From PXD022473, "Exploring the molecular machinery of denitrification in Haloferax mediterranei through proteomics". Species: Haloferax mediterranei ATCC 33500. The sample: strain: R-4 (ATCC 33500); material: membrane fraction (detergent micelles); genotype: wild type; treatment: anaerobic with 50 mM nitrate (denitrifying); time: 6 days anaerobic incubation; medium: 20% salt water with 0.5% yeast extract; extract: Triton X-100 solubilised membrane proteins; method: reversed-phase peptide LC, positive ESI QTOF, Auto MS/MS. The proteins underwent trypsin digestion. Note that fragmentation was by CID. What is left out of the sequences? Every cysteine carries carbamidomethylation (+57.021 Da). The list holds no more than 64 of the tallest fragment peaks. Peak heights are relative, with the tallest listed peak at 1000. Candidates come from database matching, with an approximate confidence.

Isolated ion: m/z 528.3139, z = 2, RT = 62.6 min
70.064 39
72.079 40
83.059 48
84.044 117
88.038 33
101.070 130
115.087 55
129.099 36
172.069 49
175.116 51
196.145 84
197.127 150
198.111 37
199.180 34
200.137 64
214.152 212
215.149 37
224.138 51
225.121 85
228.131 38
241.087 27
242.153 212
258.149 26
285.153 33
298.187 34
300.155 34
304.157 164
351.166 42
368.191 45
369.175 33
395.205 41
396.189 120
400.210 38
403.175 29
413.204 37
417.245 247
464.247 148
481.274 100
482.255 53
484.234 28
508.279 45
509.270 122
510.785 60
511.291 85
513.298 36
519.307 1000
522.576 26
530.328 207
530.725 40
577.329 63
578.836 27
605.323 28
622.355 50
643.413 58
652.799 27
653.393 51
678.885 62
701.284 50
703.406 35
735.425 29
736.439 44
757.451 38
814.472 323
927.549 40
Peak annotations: y(1) (175.12) | y(2) (304.16) | y(3) (417.25) | y(4) (530.33) | y(5) (643.41) | y(6) (757.45) | y(7) (814.47) | y(8) (927.55) | b(2) (242.15) | b(4) (413.20) | y(3)-NH3 (400.21) | y(4)-NH3 (513.30) | b(2)-H2O (224.14) | b(2)-NH3 (225.12) | b(4)-H2O (395.21) | b(4)-NH3 (396.19) | b(5)-H2O (508.28) | b(5)-NH3 (509.27) | b(6)-NH3 (622.36) | b(7)-NH3 (735.43) | a(1) (101.07) | a(2) (214.15) | parent-H2O++ (519.31) | int(GN) (172.07) | int(NI-CO) (200.14) | int(NI) (228.13) | int(LGN) (285.15) | imm(E-H2O) (84.04)
Best hit: QLGNILLER, near certain
PTMs: none
Formula: C46H82N14O14
Precursor error: -0.2 ppm
Share of listed intensity explained: 67%
Observed mass: 1054.613 Da
Order not shown by the fragments: none